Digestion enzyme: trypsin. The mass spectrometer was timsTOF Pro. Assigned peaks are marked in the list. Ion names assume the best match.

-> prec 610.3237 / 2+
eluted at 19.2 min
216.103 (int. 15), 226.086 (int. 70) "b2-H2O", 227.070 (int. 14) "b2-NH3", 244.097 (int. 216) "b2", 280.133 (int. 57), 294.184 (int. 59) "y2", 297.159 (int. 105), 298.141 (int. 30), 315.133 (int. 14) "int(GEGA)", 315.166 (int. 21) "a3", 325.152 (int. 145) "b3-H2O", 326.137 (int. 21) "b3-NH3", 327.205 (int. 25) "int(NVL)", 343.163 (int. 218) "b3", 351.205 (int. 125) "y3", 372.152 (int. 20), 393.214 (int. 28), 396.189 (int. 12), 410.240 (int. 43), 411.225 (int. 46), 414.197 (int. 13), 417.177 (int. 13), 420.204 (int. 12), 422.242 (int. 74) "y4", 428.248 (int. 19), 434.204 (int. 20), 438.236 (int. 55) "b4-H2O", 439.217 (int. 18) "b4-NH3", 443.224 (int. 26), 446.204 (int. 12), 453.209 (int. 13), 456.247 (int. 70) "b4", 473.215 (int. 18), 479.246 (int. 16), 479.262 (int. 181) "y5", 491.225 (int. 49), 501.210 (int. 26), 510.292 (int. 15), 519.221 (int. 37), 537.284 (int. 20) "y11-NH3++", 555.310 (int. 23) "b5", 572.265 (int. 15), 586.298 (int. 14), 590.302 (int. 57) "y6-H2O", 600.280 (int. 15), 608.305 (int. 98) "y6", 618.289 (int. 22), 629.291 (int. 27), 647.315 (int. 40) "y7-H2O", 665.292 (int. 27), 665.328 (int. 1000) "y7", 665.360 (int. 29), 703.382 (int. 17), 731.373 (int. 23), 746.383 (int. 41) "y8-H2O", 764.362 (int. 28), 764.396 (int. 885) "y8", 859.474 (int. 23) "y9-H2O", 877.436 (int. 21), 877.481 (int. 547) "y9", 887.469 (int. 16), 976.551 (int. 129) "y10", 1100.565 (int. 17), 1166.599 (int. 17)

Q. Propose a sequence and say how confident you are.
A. ENVLVGEGAGFK (very high)

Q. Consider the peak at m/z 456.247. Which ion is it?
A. m/z 456.247 is b4: the first 4 residues (ENVL), charge 1+.

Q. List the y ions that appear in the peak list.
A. y2, y3, y4, y5, y6, y7, y8, y9 and y10.

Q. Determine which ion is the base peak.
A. m/z 665.328: y7, the last 7 residues (GEGAGFK), charge 1+.